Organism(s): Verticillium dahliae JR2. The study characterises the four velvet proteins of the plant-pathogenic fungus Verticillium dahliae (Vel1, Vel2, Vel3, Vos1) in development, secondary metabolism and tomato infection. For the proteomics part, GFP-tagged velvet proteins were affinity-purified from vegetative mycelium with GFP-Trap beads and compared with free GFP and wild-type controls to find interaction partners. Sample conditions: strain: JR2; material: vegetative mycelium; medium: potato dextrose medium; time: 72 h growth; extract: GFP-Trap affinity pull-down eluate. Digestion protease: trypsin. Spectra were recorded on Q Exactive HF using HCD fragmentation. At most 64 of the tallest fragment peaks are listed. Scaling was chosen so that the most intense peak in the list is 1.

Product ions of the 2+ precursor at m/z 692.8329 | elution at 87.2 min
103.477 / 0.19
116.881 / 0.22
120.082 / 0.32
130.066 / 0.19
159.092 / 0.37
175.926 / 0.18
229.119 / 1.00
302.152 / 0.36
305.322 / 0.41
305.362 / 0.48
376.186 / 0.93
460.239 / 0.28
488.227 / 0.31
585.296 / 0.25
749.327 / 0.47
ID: VEFLFPGFWEN - strong
Modified residues: none
Theoretical neutral mass: 1383.6499 Da
Precursor error: +0.9 ppm
Intensity explained: 63%
Bonds covered: 3 of 10
Precursor neutral mass: 1383.651 Da
Order not shown by the fragments: V1-E2, L4-F5, P6-N11
Peak labels:
103.477 / 0.19 "n/a"
116.881 / 0.22 "n/a"
120.082 / 0.32 "immonium F"
130.066 / 0.19 "n/a"
159.092 / 0.37 "immonium W"
175.926 / 0.18 "n/a"
229.119 / 1.00 "b(2)"
302.152 / 0.36 "internal FPG"
305.322 / 0.41 "n/a"
305.362 / 0.48 "n/a"
376.186 / 0.93 "b(3)"
460.239 / 0.28 "n/a"
488.227 / 0.31 "internal PGFW"
585.296 / 0.25 "n/a"
749.327 / 0.47 "y(6)"